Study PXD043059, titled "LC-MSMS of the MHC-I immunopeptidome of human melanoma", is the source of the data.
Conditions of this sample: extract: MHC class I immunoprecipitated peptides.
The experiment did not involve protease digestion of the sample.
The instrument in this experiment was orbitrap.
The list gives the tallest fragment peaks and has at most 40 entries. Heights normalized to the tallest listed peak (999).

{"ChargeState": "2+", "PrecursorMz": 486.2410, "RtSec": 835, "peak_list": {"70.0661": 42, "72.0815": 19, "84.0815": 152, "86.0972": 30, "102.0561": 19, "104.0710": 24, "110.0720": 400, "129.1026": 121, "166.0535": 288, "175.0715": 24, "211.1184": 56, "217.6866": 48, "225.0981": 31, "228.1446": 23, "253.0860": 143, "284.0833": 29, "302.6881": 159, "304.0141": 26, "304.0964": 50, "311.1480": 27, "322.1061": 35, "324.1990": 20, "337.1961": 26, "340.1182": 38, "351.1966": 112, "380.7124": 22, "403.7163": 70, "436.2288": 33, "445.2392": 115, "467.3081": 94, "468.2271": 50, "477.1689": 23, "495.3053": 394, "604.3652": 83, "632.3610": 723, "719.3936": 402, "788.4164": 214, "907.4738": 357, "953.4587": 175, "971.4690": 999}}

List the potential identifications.
ARAPVHSSM(ox) (0.99)

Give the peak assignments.
immonium P: 70.0661
immonium V: 72.0815
y1-CH4SO: 102.0561
immonium H: 110.0720
y1: 166.0535
SS internal: 175.0715
b2-NH3: 211.1184
HS internal: 225.0981
b2: 228.1446
y2: 253.0860
y3-H2O: 322.1061
y3: 340.1182
b7-H2O(2+): 351.1966
b8(2+): 403.7163
a5: 467.3081
y4: 477.1689
b5: 495.3053
a6: 604.3652
b6: 632.3610
b7: 719.3936
b8-H2O: 788.4164
precursor: 971.4690

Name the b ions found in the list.
b2, b5, b6, b7 and b8.

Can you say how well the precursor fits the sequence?
Error +2.1 ppm vs. calculated m/z 486.2400.

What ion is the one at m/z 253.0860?
Assignment for m/z 253.0860: y2, i.e. the last 2 residues (SM), charge 1+.